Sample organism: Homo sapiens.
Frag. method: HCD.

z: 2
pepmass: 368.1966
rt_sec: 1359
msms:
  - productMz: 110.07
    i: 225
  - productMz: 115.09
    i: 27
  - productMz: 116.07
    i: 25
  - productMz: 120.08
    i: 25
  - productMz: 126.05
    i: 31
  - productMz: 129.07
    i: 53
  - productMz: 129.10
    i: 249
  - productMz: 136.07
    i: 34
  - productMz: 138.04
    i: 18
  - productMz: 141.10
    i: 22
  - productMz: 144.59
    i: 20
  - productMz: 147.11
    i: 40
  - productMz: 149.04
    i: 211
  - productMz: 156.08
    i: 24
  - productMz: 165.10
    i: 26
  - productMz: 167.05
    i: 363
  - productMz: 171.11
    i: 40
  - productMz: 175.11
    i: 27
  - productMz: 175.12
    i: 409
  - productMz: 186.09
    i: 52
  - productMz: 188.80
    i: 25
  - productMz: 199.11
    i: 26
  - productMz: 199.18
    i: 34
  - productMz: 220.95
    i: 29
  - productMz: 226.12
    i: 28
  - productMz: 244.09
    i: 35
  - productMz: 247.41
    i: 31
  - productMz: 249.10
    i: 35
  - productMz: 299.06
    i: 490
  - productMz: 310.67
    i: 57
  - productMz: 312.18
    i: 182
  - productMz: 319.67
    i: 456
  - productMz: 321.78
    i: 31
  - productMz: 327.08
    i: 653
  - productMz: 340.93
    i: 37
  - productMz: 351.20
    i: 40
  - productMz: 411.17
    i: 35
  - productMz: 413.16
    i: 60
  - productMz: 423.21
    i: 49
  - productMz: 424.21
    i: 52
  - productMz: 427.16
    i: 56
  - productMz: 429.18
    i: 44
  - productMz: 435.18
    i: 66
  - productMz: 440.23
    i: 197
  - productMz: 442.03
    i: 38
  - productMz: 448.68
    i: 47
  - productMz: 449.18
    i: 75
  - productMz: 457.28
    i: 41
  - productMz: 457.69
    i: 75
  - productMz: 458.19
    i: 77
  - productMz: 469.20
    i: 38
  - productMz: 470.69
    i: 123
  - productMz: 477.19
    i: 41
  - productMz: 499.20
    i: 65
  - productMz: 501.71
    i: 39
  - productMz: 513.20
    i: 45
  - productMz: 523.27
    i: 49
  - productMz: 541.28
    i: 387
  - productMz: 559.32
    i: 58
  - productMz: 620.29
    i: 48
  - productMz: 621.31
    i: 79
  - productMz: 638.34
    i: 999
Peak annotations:
y1 +R 175.12
y2 +H 312.18
y3 +Q 440.23
y4 +T 541.28
y5 +P 638.34
y5(2+) 319.67
b4 424.21
y3-17 423.21
y4-18 523.27
y5-17 621.31
y5-18(2+) 310.67
int(PT-28) 171.11
int(PT) 199.11
imm(H) 110.07
Proposed peptide: PPTQHR
Probability: 99%
Close rivals: -
PTMs: none
Bond coverage: 5 of 5
Species: Homo sapiens
Observed mass: 734.379 Da
Order taken from the database: none